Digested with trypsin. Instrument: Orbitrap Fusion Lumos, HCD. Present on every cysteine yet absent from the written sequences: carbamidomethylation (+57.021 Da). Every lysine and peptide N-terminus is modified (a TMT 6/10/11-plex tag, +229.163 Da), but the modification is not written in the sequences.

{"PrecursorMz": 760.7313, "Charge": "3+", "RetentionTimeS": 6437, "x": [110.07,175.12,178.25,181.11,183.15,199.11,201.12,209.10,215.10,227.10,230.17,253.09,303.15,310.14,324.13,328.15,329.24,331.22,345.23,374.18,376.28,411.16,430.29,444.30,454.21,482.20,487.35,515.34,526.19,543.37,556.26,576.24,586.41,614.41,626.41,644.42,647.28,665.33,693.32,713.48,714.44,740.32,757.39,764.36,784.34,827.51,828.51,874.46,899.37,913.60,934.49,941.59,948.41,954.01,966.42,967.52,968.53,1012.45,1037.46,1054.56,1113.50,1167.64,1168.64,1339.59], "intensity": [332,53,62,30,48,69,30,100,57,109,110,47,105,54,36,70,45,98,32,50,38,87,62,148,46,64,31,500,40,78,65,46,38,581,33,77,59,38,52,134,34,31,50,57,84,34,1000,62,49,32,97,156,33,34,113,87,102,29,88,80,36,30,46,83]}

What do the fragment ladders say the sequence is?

From precursor m/z 760.7313 and charge 3+, the neutral mass comes to 2279.172 Da.

y series, C-terminal end first, starting from the mass of water plus a proton (19.018):
y2 303.15: +284.13 = perhaps F + H (order unknown)
y3 374.18: +71.03 = A
y5 576.24: +202.06 = perhaps A + M, or D + S (order unknown)
y6 647.28: +71.04 = A
y7 784.34: +137.06 = H
y8 899.37: +115.03 = D
y9 1012.45: +113.08 = L/I
y10 1113.50: +101.05 = T
y12 1339.59: +226.09 = perhaps E + P (order unknown)
Going from the last y ion to the whole peptide (MH+): 940.59 = an open gap

With a proton (1.007) as the starting point, the b ladder from the N-terminus reads:
b1 331.22: +330.21 = T with the terminal +229.16
b2 444.30: +113.08 = L/I
b3 515.34: +71.04 = A
b4 614.41: +99.07 = V
b5 713.48: +99.07 = V
b6 828.51: +115.03 = D
b7 941.59: +113.08 = L/I

Together the steps give TLAVVDL[226.09]TLDHA[202.06]A[284.13], with each open stretch written as its mass. Leu and Ile weigh the same, so both are written L.

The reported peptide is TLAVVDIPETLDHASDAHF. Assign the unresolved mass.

- PE: calculated 226.095, observed 226.09
- SD: calculated 202.059, observed 202.06
- HF: calculated 284.127, observed 284.13
Peptide mass: 2279.164 Da (calculated).

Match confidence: confident
Annotated peaks: 110.07 immonium H; 181.11 internal HA-CO; 199.11 internal PE-CO; 209.10 internal HA; 215.10 internal VD; 227.10 internal PE; 230.17 cleaved tag; 253.09 internal DH; 303.15 y2; 310.14 internal PET-H2O; 324.13 internal DHA; 328.15 internal PET; 331.22 b1; 374.18 y3; 411.16 internal DHAS; 444.30 b2; 487.35 a3; 515.34 b3; 556.26 internal PETLD; 576.24 y5; 586.41 a4; 614.41 b4; 647.28 y6; 693.32 internal PETLDH; 713.48 b5; 784.34 y7; 828.51 b6; 899.37 y8; 913.60 a7; 941.59 b7; 954.01 b16++; 1012.45 y9; 1113.50 y10; 1339.59 y12